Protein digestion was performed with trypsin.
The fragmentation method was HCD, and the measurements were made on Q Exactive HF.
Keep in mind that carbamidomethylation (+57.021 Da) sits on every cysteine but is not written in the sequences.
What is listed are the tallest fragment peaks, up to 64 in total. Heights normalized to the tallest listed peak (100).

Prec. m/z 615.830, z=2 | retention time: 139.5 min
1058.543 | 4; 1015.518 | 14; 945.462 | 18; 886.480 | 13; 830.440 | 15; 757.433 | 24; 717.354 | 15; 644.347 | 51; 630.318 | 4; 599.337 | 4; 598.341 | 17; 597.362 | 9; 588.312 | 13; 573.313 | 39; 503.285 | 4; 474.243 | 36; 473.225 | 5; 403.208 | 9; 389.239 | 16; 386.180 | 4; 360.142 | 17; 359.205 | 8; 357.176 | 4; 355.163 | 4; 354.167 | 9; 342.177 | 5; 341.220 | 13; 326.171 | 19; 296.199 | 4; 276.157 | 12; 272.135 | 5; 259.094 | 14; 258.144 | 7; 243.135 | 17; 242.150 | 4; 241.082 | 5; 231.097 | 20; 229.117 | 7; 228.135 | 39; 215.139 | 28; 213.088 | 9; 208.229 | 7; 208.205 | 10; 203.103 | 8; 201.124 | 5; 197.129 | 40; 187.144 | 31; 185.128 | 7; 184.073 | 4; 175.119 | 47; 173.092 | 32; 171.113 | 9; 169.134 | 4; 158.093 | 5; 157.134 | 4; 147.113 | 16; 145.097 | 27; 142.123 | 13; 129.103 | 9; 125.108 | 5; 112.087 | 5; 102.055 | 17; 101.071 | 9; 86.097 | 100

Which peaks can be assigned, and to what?
y1 +R (175.119); y3 +PS (359.205); y5 +QT (588.312); y6 +E (717.354); y7 +L (830.440); y8 +D (945.462); y9 +L (1058.543); b2 +TA (173.092); y1-NH3 (158.093); y3-NH3 (342.177); a2 (145.097); immonium L/I (86.097); immonium Q (101.071); immonium E (102.055); immonium R-NH3 (112.087)

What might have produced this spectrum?
1. TALDLEQTPSR [very likely, 90%]
Likely also present: LTEELAVANNR (2+), giving b2 (215.139); y3 (403.208); b4 (473.225); y4 (474.243); y5 (573.313); y6 (644.347); y7 (757.433); y8 (886.480); y9 (1015.518)